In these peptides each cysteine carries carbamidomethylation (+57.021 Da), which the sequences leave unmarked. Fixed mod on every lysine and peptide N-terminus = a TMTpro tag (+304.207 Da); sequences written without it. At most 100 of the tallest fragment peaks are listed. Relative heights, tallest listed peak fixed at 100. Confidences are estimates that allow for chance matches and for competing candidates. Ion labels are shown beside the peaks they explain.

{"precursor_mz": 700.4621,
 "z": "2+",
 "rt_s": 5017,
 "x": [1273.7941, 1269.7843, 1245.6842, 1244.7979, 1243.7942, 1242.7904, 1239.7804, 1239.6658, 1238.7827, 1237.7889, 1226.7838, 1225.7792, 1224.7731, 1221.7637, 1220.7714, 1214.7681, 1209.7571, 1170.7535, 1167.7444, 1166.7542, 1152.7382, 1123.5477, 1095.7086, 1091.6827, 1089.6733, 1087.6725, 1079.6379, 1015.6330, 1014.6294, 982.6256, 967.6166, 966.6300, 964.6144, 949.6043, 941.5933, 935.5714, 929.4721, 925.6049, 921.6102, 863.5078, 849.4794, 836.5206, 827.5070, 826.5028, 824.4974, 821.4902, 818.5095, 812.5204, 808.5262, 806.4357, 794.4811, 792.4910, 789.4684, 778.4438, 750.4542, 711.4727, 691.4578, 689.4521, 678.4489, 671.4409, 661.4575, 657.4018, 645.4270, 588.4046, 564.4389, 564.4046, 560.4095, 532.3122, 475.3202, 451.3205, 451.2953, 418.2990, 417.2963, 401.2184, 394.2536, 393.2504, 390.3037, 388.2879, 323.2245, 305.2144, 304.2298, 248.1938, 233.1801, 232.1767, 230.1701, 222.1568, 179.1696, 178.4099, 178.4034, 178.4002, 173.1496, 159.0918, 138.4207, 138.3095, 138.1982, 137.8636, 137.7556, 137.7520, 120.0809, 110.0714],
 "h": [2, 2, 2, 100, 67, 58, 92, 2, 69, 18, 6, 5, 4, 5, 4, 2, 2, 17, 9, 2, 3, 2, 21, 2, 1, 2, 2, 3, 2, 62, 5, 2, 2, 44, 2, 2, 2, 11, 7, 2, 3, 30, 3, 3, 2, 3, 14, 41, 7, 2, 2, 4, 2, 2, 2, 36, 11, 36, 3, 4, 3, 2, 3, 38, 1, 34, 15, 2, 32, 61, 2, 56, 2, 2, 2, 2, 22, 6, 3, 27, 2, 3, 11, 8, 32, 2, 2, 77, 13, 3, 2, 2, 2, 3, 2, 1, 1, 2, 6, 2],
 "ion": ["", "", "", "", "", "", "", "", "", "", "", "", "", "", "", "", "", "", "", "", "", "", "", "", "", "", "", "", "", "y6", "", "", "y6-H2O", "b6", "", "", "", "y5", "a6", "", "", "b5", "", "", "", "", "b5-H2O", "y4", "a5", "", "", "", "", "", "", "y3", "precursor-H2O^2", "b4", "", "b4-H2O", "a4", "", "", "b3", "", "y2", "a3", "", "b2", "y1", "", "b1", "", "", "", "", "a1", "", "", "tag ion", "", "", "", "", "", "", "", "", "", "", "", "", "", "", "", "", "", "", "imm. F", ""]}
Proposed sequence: LGLTFLK (confidence 0.98)
Modified residues: only the fixed ones | Formula: C55[13C]14H116N10[15N]4O15 | Backbone bonds with an ion: 6 of 6 | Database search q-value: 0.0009 | Neutral mass: 1398.910 Da | Residues the ladder does not order: none

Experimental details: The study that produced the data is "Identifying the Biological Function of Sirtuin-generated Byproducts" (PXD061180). The sample analysed here came from Homo sapiens. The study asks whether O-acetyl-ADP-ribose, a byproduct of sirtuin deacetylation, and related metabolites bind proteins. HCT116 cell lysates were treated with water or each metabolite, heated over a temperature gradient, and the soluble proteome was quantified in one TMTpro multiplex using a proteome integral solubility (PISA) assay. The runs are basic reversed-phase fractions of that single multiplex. Digested with trypsin. Acquisition details: instrument Orbitrap Fusion Lumos, fragmentation HCD.